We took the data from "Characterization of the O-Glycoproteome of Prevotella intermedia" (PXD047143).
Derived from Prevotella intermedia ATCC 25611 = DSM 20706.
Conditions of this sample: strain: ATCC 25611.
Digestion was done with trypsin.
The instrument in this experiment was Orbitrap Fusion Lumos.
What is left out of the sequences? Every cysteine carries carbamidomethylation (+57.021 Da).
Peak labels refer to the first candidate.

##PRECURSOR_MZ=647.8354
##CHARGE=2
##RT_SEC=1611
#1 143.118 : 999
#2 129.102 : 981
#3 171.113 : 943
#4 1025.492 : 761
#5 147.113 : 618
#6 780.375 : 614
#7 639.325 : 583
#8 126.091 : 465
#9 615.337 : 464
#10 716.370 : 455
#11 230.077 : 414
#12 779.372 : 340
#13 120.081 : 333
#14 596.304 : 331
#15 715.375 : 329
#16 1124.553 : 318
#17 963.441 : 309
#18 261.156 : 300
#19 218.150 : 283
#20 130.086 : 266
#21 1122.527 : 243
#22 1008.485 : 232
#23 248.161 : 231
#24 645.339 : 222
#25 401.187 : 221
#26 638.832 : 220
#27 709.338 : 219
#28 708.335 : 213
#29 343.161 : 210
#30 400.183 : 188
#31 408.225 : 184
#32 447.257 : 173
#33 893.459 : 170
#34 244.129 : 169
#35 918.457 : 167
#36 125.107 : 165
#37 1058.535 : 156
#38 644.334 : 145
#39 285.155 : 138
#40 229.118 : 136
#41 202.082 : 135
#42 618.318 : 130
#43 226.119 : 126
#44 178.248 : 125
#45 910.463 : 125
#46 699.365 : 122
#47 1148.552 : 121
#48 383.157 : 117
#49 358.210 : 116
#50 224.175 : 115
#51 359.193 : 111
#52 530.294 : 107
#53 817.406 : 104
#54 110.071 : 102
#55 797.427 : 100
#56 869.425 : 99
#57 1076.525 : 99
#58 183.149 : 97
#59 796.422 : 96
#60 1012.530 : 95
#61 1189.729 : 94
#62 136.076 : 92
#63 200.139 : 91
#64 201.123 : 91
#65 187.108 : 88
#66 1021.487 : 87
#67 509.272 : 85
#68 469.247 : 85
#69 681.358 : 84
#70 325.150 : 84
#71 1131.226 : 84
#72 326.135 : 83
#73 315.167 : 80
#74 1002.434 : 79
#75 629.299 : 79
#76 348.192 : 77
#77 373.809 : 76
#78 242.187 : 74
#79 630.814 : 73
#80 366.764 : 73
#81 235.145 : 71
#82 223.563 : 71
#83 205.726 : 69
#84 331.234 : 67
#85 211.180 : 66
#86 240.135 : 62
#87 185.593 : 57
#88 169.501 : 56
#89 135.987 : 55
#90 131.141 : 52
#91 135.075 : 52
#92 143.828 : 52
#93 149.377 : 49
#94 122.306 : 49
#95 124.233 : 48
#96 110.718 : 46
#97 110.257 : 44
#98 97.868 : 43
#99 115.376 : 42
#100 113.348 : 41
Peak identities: 147.113 [y1 +K], 261.156 [y2 +N], 408.225 [y3 +F], 509.272 [y4 +T], 596.304 [y5 +S], 796.422 [y7 +SL], 910.463 [y8 +N], 1025.492 [y9 +D], 1124.553 [y10 +V], 171.113 [b1 +[Acetyl]-K], 699.365 [b6], 1148.552 [b10], 129.102 [y1-18], 130.086 [y1-17], 244.129 [y2-17], 681.358 [b6-18], 143.118 [a1], 242.187 [a2], 638.832 [precursor-18(2+)], 639.325 [precursor-17(2+)], 315.167 [NSL internal], 120.081 [imm F]
First choice: [Acetyl]-KVDNSLSTFNK, probability 0.90
Monoisotopic mass: 1293.6565 Da
Precursor error: -0.2 ppm
Bond coverage: 9 of 10
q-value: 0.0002
Measured neutral mass: 1293.656 Da